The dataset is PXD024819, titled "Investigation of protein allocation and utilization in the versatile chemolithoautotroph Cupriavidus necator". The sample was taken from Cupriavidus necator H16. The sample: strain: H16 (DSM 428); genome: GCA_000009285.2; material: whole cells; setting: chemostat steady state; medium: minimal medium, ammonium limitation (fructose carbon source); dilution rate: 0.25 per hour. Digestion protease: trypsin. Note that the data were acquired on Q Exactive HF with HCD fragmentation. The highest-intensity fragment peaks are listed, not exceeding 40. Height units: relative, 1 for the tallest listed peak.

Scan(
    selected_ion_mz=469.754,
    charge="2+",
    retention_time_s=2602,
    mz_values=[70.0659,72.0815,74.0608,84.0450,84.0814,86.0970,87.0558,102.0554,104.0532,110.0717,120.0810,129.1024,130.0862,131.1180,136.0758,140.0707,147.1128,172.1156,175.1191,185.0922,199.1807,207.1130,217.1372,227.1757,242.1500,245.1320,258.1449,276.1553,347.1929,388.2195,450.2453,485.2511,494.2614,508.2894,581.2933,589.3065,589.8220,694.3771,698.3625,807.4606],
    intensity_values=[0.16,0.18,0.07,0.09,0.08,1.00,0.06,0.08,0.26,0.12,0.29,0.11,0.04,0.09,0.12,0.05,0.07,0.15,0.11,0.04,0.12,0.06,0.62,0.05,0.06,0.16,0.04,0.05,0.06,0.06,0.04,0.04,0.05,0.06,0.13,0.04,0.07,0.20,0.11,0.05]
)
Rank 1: MLLSFAEK
Probability correct: 0.99
Modified residues: none; Calculated monoisotopic mass: 937.4943 Da; Matched intensity: 68%; Bonds covered: 7 of 7; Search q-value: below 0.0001; Order taken from the database: none
Explained peaks: y1 (147.1128) | y2 (276.1553) | y3 (347.1929) | y4 (494.2614) | y5 (581.2933) | y6 (694.3771) | y7 (807.4606) | b2 (245.1320) | y1-H2O (129.1024) | y1-NH3 (130.0862) | y2-H2O (258.1449) | a2 (217.1372) | int LL-CO (199.1807) | int LL (227.1757) | imm E-H2O (84.0450) | imm K-NH3 (84.0814) | imm L/I (86.0970) | imm E (102.0554) | imm M (104.0532) | imm F (120.0810)